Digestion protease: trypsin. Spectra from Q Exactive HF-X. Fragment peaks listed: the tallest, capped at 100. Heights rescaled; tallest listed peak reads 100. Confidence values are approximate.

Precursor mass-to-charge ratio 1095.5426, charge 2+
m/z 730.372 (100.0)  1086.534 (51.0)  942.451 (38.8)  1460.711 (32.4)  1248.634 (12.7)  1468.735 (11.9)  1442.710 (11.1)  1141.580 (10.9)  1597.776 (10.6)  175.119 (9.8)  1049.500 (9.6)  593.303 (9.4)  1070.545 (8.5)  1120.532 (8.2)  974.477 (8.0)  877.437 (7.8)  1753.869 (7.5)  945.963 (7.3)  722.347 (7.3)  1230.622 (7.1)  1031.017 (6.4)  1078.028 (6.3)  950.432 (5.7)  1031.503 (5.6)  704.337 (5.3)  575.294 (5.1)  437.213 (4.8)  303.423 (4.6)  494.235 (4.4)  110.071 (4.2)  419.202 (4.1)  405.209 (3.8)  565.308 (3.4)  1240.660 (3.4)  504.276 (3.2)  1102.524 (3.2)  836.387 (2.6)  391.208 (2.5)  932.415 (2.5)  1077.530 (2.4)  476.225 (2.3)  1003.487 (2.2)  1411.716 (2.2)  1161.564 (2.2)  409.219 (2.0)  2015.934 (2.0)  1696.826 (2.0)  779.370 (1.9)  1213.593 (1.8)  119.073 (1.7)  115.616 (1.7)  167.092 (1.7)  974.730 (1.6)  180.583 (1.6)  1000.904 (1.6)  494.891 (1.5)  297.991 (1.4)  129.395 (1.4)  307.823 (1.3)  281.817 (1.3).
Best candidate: ELGHGVEGGNVAKPDPEVTER
ID confidence: confident, 99%
PTMs: none
Monoisotopic mass: 2189.0713 Da
Backbone bonds with an ion: 17 of 20
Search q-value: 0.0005
Termini: one end was not made by the enzyme
Order taken from the database: P14-D15, P16-E17, T19-E20
Peak identities:
730.372 y6
1086.534 precursor-H2O++
942.451 y8
1460.711 b15
1248.634 b13
1468.735 y14
1442.710 b15-H2O
1141.580 y10
1597.776 y15
175.119 y1
1049.500 b11
593.303 b6
1070.545 y9
1120.532 b12
974.477 y19++
877.437 y17++
1753.869 y17
945.963 y18++
722.347 b7
1230.622 b13-H2O
1031.017 y20++
950.432 b10
704.337 b7-H2O
575.294 b6-H2O
437.213 b4
494.235 b5
110.071 Imm-H
419.202 b4-H2O
405.209 y3
565.308 a6
1240.660 y11
504.276 y4
1102.524 b12-H2O
836.387 b9
932.415 b10-H2O
476.225 b5-H2O
1411.716 y13
409.219 a4
779.370 b8